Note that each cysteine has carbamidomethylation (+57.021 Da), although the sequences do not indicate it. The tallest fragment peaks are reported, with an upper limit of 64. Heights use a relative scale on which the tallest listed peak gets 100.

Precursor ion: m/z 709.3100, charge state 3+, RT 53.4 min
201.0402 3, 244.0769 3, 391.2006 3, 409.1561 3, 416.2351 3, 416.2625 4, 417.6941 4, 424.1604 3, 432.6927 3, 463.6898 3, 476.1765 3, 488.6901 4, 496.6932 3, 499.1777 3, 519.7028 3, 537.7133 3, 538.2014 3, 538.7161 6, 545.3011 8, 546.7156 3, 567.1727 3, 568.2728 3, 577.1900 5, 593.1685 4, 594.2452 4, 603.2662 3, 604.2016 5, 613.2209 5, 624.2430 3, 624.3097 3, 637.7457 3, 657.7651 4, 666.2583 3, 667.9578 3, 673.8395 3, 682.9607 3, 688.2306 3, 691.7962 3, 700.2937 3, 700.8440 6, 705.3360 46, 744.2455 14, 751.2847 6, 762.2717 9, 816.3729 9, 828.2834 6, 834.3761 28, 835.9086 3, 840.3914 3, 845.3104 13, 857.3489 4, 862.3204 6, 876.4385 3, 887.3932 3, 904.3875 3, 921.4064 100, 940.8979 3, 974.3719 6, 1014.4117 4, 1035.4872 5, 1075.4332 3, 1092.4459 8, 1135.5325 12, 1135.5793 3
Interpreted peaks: 416.2625 = y4; 417.6941 = y7(2+); 545.3011 = y5; 568.2728 = y10(2+); 604.2016 = b6; 705.3360 = y6; 762.2717 = b8; 816.3729 = y7-H2O; 834.3761 = y7; 845.3104 = b9-H2O; 904.3875 = y8-NH3; 921.4064 = y8; 1092.4459 = b11; 1135.5325 = y10
Peptide: MGDDANSATQTLSECEAGLR (90%)
Modifications: only the fixed ones
Precursor error: +1.4 ppm
Backbone bonds with an ion: 9 of 19

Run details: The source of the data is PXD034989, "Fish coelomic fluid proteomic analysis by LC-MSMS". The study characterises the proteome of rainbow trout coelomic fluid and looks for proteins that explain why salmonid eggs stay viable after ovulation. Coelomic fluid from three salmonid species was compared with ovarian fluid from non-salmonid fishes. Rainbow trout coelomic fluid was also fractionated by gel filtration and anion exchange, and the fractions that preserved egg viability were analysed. Proteolysis: trypsin. Acquired on timsTOF Pro.